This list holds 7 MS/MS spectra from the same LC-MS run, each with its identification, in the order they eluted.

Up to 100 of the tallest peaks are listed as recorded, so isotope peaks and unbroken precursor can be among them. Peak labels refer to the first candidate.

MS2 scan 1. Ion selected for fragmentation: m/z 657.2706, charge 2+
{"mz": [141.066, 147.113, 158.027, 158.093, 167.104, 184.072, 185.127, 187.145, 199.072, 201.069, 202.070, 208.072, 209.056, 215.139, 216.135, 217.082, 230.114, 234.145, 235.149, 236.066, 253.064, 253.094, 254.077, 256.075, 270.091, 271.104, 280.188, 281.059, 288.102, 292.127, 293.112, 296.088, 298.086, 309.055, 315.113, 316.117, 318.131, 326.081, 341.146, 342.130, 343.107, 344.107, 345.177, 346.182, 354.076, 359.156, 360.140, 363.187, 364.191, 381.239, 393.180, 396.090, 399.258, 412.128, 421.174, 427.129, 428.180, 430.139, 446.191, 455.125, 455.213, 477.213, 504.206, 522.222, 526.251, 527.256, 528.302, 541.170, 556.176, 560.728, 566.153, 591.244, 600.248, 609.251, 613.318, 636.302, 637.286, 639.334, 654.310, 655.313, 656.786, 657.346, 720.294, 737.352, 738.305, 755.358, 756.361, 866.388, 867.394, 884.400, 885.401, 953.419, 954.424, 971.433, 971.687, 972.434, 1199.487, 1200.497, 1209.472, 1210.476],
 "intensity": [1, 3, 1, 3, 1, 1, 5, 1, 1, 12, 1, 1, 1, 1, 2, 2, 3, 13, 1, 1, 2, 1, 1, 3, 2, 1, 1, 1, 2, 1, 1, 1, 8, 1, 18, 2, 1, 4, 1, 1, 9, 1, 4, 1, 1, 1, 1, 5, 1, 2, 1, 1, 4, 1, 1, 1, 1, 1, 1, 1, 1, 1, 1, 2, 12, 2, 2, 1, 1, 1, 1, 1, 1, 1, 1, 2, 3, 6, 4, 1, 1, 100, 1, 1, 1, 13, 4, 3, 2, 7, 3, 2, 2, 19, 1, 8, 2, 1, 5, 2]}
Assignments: y1 147.113 | int(SE-18) 199.072 | y2-18 216.135 | int(SE) 217.082 | int(TQ) 230.114 | y2 234.145 | y2 isotope 235.149 | int(QY) 292.127 | int(YE) 293.112 | a2 315.113 | a2 isotope 316.117 | int(SET) 318.131 | b2-17 326.081 | int(ETQ-18) 341.146 | b2 343.107 | b2 isotope 344.107 | y3-18 345.177 | y3-18 isotope 346.182 | int(ETQ) 359.156 | y3 363.187 | y3 isotope 364.191 | int(TQY) 393.180 | b3-18 412.128 | int(QYE) 421.174 | b3 430.139 | int(SETQ) 446.191 | y8-18^2+ 477.213 | int(ETQY) 522.222 | y4 526.251 | y4 isotope 527.256 | b4-18 541.170 | y9-18^2+ 591.244 | y9^2+ 600.248 | y5-18 636.302 | y5-17 637.286 | y5 654.310 | y5 isotope 655.313 | y6-18 737.352 | y6 755.358 | y6 isotope 756.361 | y7-18 866.388 | y7-18 isotope 867.394 | y7 884.400 | y7 isotope 885.401 | y8-18 953.419 | y8-18 isotope 954.424 | y8 971.433 | y8 isotope 972.434 | y9 1199.487 | y9 isotope 1200.497
Plausible peptides:
  NC[+125.0477]SETQYESK, 0.90

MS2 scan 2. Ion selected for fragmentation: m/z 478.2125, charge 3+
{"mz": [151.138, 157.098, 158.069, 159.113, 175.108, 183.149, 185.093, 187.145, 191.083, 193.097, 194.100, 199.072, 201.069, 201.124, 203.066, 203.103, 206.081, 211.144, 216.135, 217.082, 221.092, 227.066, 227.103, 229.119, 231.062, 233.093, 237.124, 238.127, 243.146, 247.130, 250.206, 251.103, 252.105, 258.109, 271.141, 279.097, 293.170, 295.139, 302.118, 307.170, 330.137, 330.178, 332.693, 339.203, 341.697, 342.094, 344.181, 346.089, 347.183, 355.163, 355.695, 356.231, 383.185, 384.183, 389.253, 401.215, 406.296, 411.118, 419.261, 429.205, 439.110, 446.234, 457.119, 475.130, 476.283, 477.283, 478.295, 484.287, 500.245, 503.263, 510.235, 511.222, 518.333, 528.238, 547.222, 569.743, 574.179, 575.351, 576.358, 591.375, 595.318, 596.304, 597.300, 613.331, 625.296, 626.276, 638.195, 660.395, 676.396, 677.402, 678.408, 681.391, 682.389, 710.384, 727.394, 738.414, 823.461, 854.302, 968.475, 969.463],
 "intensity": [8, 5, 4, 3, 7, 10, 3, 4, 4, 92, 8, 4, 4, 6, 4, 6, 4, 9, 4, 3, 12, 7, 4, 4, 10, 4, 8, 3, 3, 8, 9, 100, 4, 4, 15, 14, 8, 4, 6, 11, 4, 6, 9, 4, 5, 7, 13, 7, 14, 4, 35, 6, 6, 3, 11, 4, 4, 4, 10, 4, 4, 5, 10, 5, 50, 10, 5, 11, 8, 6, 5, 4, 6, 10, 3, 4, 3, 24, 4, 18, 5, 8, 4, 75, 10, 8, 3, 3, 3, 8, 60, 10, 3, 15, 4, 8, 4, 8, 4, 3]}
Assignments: a2 193.097 | a2 isotope 194.100 | b2 221.092 | int(DDD) 346.089 | y2 389.253 | int(EDDD) 475.130 | y3 476.283 | y3 isotope 477.283 | y4 575.351 | y4 isotope 576.358 | y5 738.414 | y7 968.475
Plausible peptides:
  GYEDDDYVSK(+114.04)K, 0.85
  GYEDDDYVSKK(+114.04), 0.10

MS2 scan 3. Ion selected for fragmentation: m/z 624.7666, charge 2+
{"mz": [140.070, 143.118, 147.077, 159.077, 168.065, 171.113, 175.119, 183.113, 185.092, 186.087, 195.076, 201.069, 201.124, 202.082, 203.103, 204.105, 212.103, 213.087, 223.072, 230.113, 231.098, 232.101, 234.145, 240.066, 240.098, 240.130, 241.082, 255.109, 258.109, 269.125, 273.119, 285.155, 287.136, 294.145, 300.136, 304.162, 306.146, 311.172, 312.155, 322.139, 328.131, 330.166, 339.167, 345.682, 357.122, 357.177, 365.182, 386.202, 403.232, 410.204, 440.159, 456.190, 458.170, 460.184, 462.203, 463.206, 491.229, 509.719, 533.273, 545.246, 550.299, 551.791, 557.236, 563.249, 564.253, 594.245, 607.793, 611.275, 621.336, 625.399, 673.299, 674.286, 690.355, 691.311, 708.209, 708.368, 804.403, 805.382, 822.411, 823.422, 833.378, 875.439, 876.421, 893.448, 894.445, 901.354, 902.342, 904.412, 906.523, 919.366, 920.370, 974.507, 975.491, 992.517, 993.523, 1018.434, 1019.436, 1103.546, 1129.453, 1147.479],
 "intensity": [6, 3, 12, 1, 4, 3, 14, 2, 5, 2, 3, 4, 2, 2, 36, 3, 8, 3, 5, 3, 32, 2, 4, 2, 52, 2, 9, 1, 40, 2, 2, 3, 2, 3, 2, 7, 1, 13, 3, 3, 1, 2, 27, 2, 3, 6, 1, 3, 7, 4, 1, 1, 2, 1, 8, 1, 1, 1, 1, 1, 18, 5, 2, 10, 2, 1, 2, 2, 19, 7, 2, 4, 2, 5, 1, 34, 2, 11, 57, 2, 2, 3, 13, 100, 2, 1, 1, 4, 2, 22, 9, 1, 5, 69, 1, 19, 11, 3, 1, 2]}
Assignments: a2 203.103 | a2 isotope 204.105 | b2-18 213.087 | b2 231.098 | b2 isotope 232.101 | y2 234.145 | y4-18^2+ 273.119 | b3-18 312.155 | b3 330.166 | y6^2+ 460.184 | y3 462.203 | y3 isotope 463.206 | y7^2+ 509.719 | y4 563.249 | y4 isotope 564.253 | y5-18 673.299 | y5-17 674.286 | y5 691.311 | y6-18 901.354 | y6-17 902.342 | y6 919.366 | y6 isotope 920.370 | y7 1018.434 | y7 isotope 1019.436 | y8 1147.479
Plausible peptides:
  TEVC[+125.0477]QTC[+125.0477]SK, 0.90
Probably co-isolated: EQVANSAFVER, charge 2, m/z 625.31; its peaks: y1 175.119 | b2 258.109 | y2 304.162 | b3 357.177 | y3 403.232 | y4 550.299 | y5 621.336 | y6 708.368 | y7 822.411 | y8 893.448 | y9 992.517

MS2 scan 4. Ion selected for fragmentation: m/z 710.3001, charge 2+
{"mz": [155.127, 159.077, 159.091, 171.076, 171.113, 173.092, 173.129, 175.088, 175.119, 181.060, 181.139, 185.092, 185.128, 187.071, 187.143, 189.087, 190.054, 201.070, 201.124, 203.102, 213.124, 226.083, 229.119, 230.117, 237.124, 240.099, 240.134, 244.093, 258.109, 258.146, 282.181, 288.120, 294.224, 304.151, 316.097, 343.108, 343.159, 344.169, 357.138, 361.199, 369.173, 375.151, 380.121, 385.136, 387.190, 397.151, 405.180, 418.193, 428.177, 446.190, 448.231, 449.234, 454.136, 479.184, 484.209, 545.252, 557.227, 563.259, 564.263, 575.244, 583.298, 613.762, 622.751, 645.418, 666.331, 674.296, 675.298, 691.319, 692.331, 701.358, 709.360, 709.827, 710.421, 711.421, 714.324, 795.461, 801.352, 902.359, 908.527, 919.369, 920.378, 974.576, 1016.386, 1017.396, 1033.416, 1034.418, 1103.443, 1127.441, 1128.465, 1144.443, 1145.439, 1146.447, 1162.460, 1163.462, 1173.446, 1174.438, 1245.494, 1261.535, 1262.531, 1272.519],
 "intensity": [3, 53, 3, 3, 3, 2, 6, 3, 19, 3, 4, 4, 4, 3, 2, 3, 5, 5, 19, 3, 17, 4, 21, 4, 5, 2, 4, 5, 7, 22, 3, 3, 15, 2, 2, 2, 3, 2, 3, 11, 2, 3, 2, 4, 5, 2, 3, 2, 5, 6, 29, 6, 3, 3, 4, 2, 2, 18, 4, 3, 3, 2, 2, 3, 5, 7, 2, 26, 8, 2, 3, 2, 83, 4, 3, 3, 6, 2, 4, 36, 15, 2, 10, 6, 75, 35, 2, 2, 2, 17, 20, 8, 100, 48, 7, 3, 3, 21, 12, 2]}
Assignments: b2 159.077 | W immonium 159.091 | int(AV) 171.113 | y1 175.119 | int(VE-28) 201.124 | int(EN-18) 226.083 | int(VE) 229.119 | b3-18 240.134 | int(EN) 244.093 | b3 258.146 | int(NC[+125.0477]) 343.108 | int(VEN) 343.159 | y2-17 344.169 | y2 361.199 | b4 387.190 | y3 448.231 | y3 isotope 449.234 | b5-17 484.209 | y4-18 545.252 | y4 563.259 | y4 isotope 564.263 | y9-17^2+ 622.751 | y5-17 674.296 | y5-17 isotope 675.298 | y5 691.319 | y6 919.369 | y6 isotope 920.378 | y7-17 1016.386 | y7-17 isotope 1017.396 | y7 1033.416 | y7 isotope 1034.418 | y8-18 1144.443 | y8-17 1145.439 | y8-17 isotope 1146.447 | y8 1162.460 | y8 isotope 1163.462 | b10 1245.494 | y9 1261.535 | y9 isotope 1262.531
Plausible peptides:
  SAVENC[+125.0477]QDSWR, 0.90

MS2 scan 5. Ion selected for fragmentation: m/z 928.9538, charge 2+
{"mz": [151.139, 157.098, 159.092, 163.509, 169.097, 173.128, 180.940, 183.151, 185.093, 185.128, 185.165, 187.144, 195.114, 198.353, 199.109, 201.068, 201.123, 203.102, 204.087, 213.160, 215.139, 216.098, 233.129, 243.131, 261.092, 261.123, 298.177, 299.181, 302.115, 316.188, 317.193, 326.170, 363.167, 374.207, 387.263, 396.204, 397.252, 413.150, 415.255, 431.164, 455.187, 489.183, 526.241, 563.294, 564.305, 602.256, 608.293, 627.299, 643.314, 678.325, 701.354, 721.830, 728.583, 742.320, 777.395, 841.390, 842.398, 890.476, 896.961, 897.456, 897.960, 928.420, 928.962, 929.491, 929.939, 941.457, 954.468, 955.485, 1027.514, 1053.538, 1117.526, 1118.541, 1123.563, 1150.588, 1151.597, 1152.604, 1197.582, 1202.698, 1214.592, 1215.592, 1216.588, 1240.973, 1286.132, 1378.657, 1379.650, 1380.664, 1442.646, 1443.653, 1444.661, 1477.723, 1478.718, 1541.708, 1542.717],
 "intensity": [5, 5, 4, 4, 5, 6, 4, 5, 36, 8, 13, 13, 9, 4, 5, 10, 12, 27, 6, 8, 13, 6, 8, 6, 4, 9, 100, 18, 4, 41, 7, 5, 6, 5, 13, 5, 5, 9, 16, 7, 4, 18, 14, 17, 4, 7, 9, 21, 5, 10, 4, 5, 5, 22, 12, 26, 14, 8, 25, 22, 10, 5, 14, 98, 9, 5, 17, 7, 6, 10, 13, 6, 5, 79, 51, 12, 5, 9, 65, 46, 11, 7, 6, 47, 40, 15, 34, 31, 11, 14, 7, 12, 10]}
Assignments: b2-18 185.093 | int(LV-28) 185.165 | int(TL-28) 187.144 | b2 203.102 | int(LV) 213.160 | int(TL) 215.139 | int(PY-28) 233.129 | int(PY) 261.123 | b3-18 298.177 | b3-18 isotope 299.181 | b3 316.188 | b3 isotope 317.193 | int(PYL) 374.207 | a4 387.263 | b4-18 397.252 | b4 415.255 | int(C[+125.0477]PY) 489.183 | y4 526.241 | y5-64 563.294 | y5 627.299 | b5 643.314 | y6-64 678.325 | y11^2+ 721.830 | y6 742.320 | y7-64 777.395 | y7 841.390 | y7 isotope 842.398 | y8-64 890.476 | y8 954.468 | y9-64 1053.538 | y9 1117.526 | y10-64 1150.588 | y10-64 isotope 1151.597 | y10-64 2nd isotope 1152.604 | y10 1214.592 | y10 isotope 1215.592 | y10 2nd isotope 1216.588 | y11 1442.646 | y11 isotope 1443.653 | y11 2nd isotope 1444.661 | y12-64 1477.723 | y12-64 isotope 1478.718 | y12 1541.708 | y12 isotope 1542.717
Plausible peptides:
  TTLVC[+125.0477]PYLVDTGM[+15.9949]FR, 0.90

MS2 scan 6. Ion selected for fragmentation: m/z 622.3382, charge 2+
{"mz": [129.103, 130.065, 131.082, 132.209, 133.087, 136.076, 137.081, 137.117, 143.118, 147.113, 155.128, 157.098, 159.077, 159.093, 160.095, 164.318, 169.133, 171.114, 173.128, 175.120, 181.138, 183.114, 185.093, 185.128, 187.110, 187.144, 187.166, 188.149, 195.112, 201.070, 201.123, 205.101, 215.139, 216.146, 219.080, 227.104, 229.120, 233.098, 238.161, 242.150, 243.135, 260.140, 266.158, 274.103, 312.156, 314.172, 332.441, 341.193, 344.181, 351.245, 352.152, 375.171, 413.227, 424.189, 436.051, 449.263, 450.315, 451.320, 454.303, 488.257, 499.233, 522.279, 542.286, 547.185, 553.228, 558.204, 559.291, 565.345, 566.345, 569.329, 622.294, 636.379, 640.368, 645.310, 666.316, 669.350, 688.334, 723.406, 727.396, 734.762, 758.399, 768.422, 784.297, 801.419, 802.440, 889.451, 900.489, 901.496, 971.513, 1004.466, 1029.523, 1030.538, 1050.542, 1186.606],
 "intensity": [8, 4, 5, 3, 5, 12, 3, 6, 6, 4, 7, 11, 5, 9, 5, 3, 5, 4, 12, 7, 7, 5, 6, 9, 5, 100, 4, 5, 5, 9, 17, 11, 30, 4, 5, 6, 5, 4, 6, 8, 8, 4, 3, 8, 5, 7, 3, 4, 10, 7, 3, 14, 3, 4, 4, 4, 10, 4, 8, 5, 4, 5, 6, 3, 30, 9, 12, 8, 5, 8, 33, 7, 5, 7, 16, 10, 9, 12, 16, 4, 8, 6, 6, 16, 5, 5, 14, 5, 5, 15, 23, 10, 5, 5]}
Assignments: y1-18 129.103 | y1 147.113 | a2 187.144 | a2 isotope 188.149 | b2 215.139 | int(LEA) 314.172 | b3 344.181 | y2 375.171 | y3 488.257 | y4 559.291 | y5 688.334 | y6 801.419 | y7 900.489 | y7 isotope 901.496 | y8 1029.523
Plausible peptides:
  TLEVLEALC[+125.0477]K, 0.90

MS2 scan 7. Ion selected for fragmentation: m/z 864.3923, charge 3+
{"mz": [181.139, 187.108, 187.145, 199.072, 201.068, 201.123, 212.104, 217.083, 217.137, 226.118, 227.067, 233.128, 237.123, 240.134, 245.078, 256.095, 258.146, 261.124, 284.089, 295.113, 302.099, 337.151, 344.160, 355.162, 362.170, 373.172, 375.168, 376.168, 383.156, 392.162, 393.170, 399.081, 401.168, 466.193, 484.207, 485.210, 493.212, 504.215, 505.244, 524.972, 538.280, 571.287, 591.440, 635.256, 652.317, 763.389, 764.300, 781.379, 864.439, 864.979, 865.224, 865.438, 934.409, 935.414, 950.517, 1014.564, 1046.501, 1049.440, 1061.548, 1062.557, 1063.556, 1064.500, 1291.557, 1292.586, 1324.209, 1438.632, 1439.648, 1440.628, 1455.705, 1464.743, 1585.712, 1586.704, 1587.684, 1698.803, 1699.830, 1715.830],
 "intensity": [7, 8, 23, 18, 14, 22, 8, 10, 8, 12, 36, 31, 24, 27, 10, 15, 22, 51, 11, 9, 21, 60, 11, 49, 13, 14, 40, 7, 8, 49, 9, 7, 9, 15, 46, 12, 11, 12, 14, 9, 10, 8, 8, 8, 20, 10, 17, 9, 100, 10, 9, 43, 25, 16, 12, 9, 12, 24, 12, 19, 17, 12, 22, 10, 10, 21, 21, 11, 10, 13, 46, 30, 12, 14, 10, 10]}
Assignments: a2 217.083 | b2-18 227.067 | int(GVT-18) 240.134 | b2 245.078 | int(GVT) 258.146 | b3-18 284.089 | b3 302.099 | a4 373.172 | y2 375.168 | y2 isotope 376.168 | b4-18 383.156 | b4 401.168 | b5-18 484.207 | b5-18 isotope 485.210 | int(TPYM) 493.212 | y3 504.215 | int(FK[+114.0429]D) 505.244 | y4 635.256 | int(FFK[+114.0429]D) 652.317 | y5 764.300 | y7 934.409 | y7 isotope 935.414 | y8 1049.440 | y9 1291.557 | y10 1438.632 | y11 1585.712 | y11 isotope 1586.704 | y12 1698.803
Plausible peptides:
  EDGVTPYMIFFK[+114.0429]DGLEMEKC[+125.0477], 0.90

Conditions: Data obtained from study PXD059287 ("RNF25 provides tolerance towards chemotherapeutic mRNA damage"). Organism: Homo sapiens. Sample details: strain: HAP1; material: cells; dose: 5 µM; time: 4 hours; extract: diGly (ubiquitin remnant) peptide enrichment. Protease: trypsin. Fragmentation by HCD; spectra measured on Q Exactive Plus.